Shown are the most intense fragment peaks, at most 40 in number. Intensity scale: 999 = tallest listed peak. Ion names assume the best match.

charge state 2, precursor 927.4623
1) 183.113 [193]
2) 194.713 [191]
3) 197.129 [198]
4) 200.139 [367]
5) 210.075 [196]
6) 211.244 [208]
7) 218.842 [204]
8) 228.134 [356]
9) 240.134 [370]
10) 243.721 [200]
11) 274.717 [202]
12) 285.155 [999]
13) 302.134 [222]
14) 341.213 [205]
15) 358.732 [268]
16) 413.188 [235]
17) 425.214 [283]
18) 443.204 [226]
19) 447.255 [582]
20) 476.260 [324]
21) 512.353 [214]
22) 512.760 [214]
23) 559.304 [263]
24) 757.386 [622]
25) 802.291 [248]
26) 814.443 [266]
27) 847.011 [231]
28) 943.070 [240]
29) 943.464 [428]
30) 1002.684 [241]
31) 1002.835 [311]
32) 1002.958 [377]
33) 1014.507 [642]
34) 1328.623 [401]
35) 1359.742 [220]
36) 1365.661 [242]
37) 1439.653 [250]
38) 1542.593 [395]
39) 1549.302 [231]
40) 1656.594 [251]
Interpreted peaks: y4 at 447.255, y6 at 757.386, y7 at 943.464, y8 at 1014.507, y11 at 1328.623, b3 at 285.155, y2-H2O at 200.139, y12-NH3 at 1439.653, int NAAW at 443.204
Proposed sequence: GLNLQENAAWYFTQAK (prob. 90%)
Mods: none; Elemental formula: C85H124N22O25; Error: -0.4 ppm; Bond coverage: 6 of 15; From protein: Fibronectin-binding protein, putative (CT0745, Q8KEE4); Residues: 348-363; Species: Chlorobaculum tepidum; Neutral mass: 1852.910 Da; Order not fixed by the main ion series: G1-N3, L4-Q5, E6-A8, Y11-F12, T13-K16

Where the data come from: The sample was sourced from Chlorobaculum tepidum TLS. Recorded for this sample: material: whole cell lysate; time: 20 hours post incubation. Peptides were generated by digestion with trypsin. Fragment ions were generated by HCD.